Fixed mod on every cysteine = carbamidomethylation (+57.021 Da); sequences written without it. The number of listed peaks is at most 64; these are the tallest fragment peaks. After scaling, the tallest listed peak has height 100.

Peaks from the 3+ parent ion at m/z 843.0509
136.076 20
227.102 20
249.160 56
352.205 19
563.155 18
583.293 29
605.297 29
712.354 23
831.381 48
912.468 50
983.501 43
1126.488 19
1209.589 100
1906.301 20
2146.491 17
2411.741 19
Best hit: LYGGGHM[Oxidation]VPM[Oxidation]DQPEASLEFFNR, probability 90%
Chemical formula: C111H163N29O35S2
Monoisotopic mass: 2526.1308 Da
Matched intensity: 79%
Bond coverage: 6 of 21
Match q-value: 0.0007
Protein match: Carboxypeptidase Y homolog A (cpyA, Q2TYA1)
Location: 514-535
Peak annotations: 1209.589 -> y10, 249.160 -> a2, 912.468 -> y7, 831.381 -> b8, 983.501 -> y8, 583.293 -> y4, 605.297 -> y10^2+, 712.354 -> y5, 136.076 -> immonium Y, 227.102 -> PE internal

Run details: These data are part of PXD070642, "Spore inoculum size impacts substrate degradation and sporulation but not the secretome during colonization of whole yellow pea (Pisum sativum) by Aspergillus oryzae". Species in the dataset: Lathyrus oleraceus and Aspergillus oryzae RIB40. The sample: material: aqueous extract of colonized pea; time: 7 days; medium: whole yellow pea (solid-state fermentation). Protease used: trypsin. The mass spectrometer was Orbitrap Exploris 480.